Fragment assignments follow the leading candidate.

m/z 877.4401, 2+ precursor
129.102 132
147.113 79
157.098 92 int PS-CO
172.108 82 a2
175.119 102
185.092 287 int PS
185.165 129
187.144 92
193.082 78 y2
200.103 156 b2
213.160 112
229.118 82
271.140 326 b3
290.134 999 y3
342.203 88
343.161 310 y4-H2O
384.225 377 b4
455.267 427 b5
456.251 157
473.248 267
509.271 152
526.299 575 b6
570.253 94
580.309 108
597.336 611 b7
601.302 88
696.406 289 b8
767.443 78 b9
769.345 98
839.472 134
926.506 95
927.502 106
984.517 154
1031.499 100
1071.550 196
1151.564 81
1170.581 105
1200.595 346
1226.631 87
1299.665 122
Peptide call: (cam)-AAALAAAVAQDPAASGAPSS, 0.75 / another sequence or form, 0.25
Precursor neutral mass: 1752.866 Da

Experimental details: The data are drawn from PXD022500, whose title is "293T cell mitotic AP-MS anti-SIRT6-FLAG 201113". The sample was sourced from Homo sapiens. Sample details: strain: HEK293T; material: cells; treatment: paclitaxel (mitotic arrest); time: mitosis; medium: DMEM with 10% fetal bovine serum; extract: anti-FLAG immunoprecipitation, in-gel digest. Proteolytic enzyme: trypsin. Spectra from Q Exactive HF, fragmentation method HCD.